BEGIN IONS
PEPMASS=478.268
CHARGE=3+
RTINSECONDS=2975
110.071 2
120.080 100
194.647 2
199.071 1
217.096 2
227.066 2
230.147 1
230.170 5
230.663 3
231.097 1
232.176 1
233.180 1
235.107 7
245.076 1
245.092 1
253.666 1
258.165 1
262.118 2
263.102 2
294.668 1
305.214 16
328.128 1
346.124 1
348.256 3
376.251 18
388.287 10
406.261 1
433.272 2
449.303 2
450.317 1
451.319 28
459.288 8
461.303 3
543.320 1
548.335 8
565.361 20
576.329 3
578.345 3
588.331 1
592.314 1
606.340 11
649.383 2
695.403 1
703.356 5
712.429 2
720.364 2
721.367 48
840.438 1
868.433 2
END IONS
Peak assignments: y1 +K[TMTpro] (451.319); y2 +N (565.361); y3 +F (712.429); b1 +[TMTpro]-A (376.251); b3 +TE (606.340); b4 +D (721.367); b5 +F (868.433); y2-NH3 (548.335); y3-NH3 (695.403); b2-H2O (459.288); b3-H2O (588.331); b4-H2O (703.356); a1 (348.256); a2 (449.303); a3 (578.345); a5 (840.438); int(ED-H2O) (227.066); int(TE) (231.097); int(DF-CO) (235.107); int(ED) (245.076); int(FN) (262.118); int(DF) (263.102); int(TED) (346.124); immonium F (120.080); cleaved tag (305.214)
Sequence: [TMTpro]-ATEDFNK[TMTpro] (confidence 0.95)
PTMs: a TMTpro tag on the N-terminus and a TMTpro tag on K7; Formula: C51[13C]14H103N11[15N]4O20; Calculated mass: 1431.7855 Da; Matched intensity: 85%; Bonds covered: 5 of 6; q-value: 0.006

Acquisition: Derived from Homo sapiens. The sample was digested using trypsin. Spectra from Orbitrap Exploris 480, fragmentation method HCD.